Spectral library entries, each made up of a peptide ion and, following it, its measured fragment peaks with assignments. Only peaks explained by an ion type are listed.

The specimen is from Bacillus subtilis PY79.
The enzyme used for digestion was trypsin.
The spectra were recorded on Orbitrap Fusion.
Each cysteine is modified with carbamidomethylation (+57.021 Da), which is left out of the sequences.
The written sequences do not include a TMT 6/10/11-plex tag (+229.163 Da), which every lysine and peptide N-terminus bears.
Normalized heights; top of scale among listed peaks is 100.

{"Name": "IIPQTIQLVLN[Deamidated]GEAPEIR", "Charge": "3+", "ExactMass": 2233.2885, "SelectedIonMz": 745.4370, "mass_to_charge": [175.119, 230.171, 288.204, 343.255, 456.340, 497.273, 514.299, 585.337, 681.452, 764.489, 771.403, 782.500, 877.574, 886.429, 895.585, 999.514], "y": [25, 100, 27, 26, 98, 17, 19, 32, 53, 76, 68, 73, 25, 53, 25, 26], "ion": ["y1", "whole tag", "y2", "b1", "b2", "y4-NH3", "y4", "y5", "b4", "b5-H2O", "y7", "b5", "b6-H2O", "y8", "b6", "y9"]}
Reliability: secure

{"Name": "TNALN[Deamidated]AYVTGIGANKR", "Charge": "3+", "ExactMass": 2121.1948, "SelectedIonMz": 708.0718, "mass_to_charge": [136.076, 175.119, 230.170, 331.218, 445.262, 488.304, 516.299, 629.386, 744.411, 757.454, 774.480, 815.448, 927.563, 944.587, 978.513, 1028.606, 1045.635, 1144.701, 1307.767, 1378.804, 1493.831], "y": [58, 16, 100, 16, 30, 27, 63, 47, 100, 24, 28, 77, 15, 35, 29, 18, 68, 30, 25, 79, 51], "ion": ["immonium Y", "y1", "whole tag", "b1", "b2", "a3", "b3", "b4", "b5", "y5-NH3", "y5", "b6", "y7-NH3", "y7", "b7", "y8-NH3", "y8", "y9", "y10", "y11", "y12"]}
Reliability: secure